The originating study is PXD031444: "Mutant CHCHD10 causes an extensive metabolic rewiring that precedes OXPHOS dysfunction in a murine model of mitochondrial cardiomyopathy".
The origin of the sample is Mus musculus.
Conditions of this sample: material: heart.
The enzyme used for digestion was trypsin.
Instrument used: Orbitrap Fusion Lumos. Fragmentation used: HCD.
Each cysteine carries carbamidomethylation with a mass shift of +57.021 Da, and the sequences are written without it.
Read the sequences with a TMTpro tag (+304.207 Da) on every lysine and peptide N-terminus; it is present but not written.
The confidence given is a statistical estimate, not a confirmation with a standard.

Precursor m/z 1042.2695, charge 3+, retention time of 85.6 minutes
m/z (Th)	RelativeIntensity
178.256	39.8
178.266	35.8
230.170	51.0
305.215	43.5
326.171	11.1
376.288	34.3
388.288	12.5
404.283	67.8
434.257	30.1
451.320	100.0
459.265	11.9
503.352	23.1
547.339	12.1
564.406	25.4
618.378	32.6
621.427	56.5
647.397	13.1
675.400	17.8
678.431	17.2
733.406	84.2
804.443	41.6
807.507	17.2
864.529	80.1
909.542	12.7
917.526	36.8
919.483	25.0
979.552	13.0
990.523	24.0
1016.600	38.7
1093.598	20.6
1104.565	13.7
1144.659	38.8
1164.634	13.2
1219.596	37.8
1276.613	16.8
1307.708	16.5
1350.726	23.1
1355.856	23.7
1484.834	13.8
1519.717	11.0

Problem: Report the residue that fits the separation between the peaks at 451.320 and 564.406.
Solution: For a gap of 113.086, the match is leucine or isoleucine (L/I), with residue mass 113.084.

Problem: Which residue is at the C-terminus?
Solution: K, lysine.

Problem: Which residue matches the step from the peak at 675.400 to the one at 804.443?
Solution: Spacing 129.043 -> glutamate (E), residue mass 129.043.

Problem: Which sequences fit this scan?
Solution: ELQELVQYPVEHPDKFLK
Confidence in the match: 99%

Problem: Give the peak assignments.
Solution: 451.320: y1, 305.215: tag ion, 804.443: b4, 1144.659: b7, 1016.600: b6, 917.526: b5, 434.257: b1, 564.406: y2, 1355.856: y6, 675.400: b3, 678.431: y6^2, 1307.708: b8, 909.542: y10^2, 547.339: b2, 326.171: internal-PVE

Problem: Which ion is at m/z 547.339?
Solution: m/z 547.339 is labelled b2, which refers to the first 2 residues (EL), charge 1+.

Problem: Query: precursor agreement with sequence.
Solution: The m/z should be 1042.2669 in theory, so the error is +2.5 ppm.

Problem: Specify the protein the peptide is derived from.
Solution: Transitional endoplasmic reticulum ATPase (Vcp, Q01853), residues 488 to 505.